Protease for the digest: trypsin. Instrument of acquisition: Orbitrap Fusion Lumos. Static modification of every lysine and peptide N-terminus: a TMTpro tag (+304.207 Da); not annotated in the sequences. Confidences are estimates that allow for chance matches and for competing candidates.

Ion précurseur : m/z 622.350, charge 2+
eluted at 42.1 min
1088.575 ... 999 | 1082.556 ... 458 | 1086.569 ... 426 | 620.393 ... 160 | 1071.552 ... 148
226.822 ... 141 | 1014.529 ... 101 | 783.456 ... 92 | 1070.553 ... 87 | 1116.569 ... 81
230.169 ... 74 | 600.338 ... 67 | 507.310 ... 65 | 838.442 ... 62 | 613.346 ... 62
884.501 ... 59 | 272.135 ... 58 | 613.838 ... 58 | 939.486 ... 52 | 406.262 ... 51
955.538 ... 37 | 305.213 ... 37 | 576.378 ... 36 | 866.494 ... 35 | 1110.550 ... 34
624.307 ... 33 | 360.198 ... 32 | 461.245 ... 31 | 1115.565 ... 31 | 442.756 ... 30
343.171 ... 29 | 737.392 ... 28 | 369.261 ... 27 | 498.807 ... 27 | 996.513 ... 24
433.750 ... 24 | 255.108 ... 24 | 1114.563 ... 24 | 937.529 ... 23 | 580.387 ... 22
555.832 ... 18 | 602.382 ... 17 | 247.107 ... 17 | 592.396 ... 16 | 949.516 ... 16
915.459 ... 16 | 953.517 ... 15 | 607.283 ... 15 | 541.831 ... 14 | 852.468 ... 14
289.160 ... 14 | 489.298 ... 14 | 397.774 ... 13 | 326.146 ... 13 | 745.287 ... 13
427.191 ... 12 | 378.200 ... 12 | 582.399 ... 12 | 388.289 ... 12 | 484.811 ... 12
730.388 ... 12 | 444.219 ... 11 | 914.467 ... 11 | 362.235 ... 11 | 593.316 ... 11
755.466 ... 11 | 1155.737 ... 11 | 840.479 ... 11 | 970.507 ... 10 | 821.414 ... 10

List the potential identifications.
TTLYTANR - very strong

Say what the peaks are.
272.14 y2-NH3
289.16 y2
305.21 cleaved tag
343.17 y3-NH3
360.20 y3
378.20 int. TLY
406.26 b1
444.22 y4-NH3
461.25 y4
489.30 b2-H2O
507.31 b2
592.40 a3
602.38 b3-H2O
607.28 y5-NH3
613.35 precursor-H2O++
613.84 precursor-NH3++
620.39 b3
624.31 y5
737.39 y6
783.46 b4
821.41 y7-NH3
838.44 y7
866.49 b5-H2O
884.50 b5
937.53 b6-H2O
955.54 b6